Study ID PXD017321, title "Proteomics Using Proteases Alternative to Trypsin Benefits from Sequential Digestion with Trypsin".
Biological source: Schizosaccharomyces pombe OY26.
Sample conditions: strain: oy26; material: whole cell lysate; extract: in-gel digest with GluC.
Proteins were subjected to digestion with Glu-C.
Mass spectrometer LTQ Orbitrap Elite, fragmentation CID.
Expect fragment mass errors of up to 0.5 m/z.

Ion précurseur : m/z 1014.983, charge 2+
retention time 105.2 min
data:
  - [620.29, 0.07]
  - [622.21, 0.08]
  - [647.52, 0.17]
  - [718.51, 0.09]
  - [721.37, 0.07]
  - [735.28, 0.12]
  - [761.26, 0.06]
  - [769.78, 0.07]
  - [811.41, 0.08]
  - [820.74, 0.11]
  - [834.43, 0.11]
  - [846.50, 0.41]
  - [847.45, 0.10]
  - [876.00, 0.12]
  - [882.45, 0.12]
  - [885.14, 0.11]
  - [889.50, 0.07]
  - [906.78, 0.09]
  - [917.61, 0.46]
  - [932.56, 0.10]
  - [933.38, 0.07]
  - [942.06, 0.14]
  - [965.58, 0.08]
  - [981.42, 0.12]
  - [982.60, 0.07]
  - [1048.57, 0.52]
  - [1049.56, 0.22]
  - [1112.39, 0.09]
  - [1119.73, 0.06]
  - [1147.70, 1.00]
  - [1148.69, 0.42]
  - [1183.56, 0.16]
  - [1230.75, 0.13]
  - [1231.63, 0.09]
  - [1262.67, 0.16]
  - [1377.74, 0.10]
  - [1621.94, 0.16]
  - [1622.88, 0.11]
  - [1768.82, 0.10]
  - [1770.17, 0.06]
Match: TLLYRAQAMVDDDEFLE, probability 0.99
Mods: none; Calculated monoisotopic mass: 2027.9510 Da; Share of listed intensity explained: 77%; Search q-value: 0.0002; Protein match: Heat shock protein 70 homolog lhs1 (SPAC1F5.06, Q10061); Taxon: Schizosaccharomyces pombe; Neutral mass: 2027.951 Da; Stretches of unproven order: T1-Y4, D13-E14, L16-E17
Matched peaks: 647.52 [b(5)], 718.51 [b(6)], 769.78 [y(13)^2+], 811.41 [b(14)^2+], 846.50 [b(7)], 847.45 [b(7) M+1], 882.45 [y(7)], 885.14 [b(15)^2+], 889.50 [a(8)], 917.61 [b(8)], 981.42 [y(8)], 982.60 [y(8) M+1], 1048.57 [b(9)], 1049.56 [b(9) M+1], 1112.39 [y(9)], 1119.73 [a(10)], 1147.70 [b(10)], 1148.69 [b(10) M+1], 1183.56 [y(10)], 1262.67 [b(11)], 1377.74 [b(12)], 1621.94 [b(14)], 1622.88 [b(14) M+1], 1768.82 [b(15)]